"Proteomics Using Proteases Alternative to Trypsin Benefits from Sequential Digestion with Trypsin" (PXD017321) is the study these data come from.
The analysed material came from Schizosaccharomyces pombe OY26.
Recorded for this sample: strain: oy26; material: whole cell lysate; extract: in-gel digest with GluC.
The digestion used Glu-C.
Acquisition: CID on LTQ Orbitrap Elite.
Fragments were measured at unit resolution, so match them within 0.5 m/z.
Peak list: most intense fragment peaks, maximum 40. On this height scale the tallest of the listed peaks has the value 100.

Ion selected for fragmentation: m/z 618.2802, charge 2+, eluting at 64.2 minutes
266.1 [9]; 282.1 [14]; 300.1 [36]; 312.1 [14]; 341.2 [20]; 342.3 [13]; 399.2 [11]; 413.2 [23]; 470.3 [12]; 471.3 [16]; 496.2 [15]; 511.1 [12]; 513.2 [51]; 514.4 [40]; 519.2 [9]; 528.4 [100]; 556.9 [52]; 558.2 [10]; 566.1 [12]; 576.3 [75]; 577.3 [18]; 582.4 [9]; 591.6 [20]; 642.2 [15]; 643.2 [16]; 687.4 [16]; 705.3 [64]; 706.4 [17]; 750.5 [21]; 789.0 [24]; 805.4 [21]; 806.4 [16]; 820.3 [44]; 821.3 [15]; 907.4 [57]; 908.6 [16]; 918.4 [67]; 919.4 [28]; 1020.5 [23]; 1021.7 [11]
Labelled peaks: y3 +HGS = 300.1 | y4 +I = 413.2 | y5 +Y = 576.3 | y6 +E = 705.3 | y7 +D = 820.3 | y8 +S = 907.4 | y9 +L = 1020.5 | y3-H2O = 282.1 | y6-H2O = 687.4 | b3-NH3 = 312.1 | b4-NH3 = 399.2 | b5-H2O = 513.2 | b6-H2O = 642.2 | b6-NH3 = 643.2 | b7-H2O = 805.4 | b8-H2O = 918.4 | y5 13C = 577.3 | y6 13C = 706.4 | y7 13C = 821.3 | y9 13C = 1021.7
Leading candidate: QSLSDEYIHGS (confidence 99%)
Theoretical neutral mass: 1234.5466 Da; Bond coverage: 7 of 10; Protein: Oxysterol-binding protein-like protein 1 (obp1, O94512); Organism: Schizosaccharomyces pombe; Residues the ladder does not order: Q1-S2, H9-S11